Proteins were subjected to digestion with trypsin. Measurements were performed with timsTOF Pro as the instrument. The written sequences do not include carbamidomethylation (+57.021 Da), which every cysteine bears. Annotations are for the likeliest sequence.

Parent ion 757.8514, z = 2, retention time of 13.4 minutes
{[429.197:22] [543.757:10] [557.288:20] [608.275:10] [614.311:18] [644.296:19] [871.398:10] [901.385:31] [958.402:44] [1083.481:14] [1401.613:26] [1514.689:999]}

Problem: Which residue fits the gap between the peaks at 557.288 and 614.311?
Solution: For a gap of 57.023, the match is glycine (G), with residue mass 57.021.

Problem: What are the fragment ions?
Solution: 644.296 (y6); 901.385 (y8 +PC); 958.402 (y9 +G); 543.757 (y10++ +K); 608.275 (y11++ +E); 1401.613 (y13 +GE); 429.197 (b4); 557.288 (b5 +K); 614.311 (b6 +G); 871.398 (b8 +PC); 1083.481 (b10 +PD); 1514.689 (precursor)

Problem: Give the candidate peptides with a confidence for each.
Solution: {"LGEEKGPCPDAADR": 0.99}

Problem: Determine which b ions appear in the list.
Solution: b4, b5, b6, b8 and b10.

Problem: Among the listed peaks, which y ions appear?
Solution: y6, y8, y9, y10, y11 and y13.

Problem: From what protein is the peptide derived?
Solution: Ribonucleoside-diphosphate reductase (CCNA_03607, A0A0H3CC10), residues 424 to 437.

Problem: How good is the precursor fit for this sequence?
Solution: The m/z calculates to 757.8488, so the error is +3.4 ppm.